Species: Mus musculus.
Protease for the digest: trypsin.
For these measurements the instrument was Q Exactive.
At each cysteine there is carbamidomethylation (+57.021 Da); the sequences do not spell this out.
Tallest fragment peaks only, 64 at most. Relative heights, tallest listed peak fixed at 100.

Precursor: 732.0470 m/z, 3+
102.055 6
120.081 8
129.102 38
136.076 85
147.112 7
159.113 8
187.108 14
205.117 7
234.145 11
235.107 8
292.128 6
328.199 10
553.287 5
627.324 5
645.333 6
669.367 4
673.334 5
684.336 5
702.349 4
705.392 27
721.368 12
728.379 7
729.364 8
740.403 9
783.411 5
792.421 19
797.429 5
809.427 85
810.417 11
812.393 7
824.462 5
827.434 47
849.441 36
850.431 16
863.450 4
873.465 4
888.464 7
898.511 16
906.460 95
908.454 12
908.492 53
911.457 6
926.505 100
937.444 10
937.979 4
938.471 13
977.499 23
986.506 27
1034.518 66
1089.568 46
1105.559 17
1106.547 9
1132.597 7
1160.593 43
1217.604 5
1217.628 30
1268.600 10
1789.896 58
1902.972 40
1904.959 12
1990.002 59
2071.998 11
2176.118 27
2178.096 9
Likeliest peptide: VRPASSAASVYAGAGGSGSRISVS
Confidence: 0.99
Formula: C91H152N30O33 | Matched intensity: 76% | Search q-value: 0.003 | Protein match: Keratin, type I cytoskeletal 18 (Krt18, P05784) | Residues: 27-50 | Organism: Mus musculus | Observed mass: 2193.119 Da | Order not shown by the fragments: V1-A7, G18-R20, V23-S24
Interpreted peaks:
120.08: b2-NH3^2
136.08: Y immonium
187.11: y2-H2O
205.12: y2
235.11: YA internal
292.13: YAG internal
553.29: y13^2
669.37: b7
705.39: y7
740.40: b8
792.42: y8
809.43: b9-H2O
810.42: b9-NH3
827.43: b9
849.44: y9
898.51: a10
906.46: y10
908.49: b10-H2O
926.51: b10
977.50: y11
986.51: b22-H2O^2
1034.52: y12
1089.57: b11
1105.56: y13
1160.59: b12
1217.63: b13
1789.90: b20
1902.97: b21
1990.00: b22